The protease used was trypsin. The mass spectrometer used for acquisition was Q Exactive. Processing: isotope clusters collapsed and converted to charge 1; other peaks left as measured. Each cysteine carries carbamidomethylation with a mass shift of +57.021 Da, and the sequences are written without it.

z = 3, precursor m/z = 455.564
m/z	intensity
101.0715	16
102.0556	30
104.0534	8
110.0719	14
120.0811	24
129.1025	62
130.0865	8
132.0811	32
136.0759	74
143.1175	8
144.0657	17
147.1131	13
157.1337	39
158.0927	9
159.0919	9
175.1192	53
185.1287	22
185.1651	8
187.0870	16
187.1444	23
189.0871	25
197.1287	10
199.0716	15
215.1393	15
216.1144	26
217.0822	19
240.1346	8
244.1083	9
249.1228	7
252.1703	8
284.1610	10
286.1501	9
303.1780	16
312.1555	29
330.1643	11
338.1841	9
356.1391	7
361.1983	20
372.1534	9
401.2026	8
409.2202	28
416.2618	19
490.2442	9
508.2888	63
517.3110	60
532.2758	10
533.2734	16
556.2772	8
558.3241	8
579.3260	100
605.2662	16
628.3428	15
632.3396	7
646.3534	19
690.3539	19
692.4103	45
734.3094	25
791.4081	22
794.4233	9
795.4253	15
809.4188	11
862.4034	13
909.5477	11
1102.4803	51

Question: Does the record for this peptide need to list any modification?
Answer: No, there is none to report.

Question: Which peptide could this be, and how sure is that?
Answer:
  ALNEQYETLQR	99%

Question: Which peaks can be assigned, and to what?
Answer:
ion	m/z
Q immonium	101.07
E immonium	102.06
Y immonium	136.08
a(2)	157.13
y(1)-NH3	158.09
y(1)	175.12
b(2)	185.13
y(2)-NH3	286.15
y(2)	303.18
int(NEQ)	372.15
y(3)	416.26
y(4)	517.31
b(5)	556.28
y(5)-H2O	628.34
y(5)	646.35
y(6)-H2O	791.41
y(6)	809.42

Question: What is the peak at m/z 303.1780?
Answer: At m/z 303.1780: y(2), corresponding to the last 2 residues (QR), charge 1+.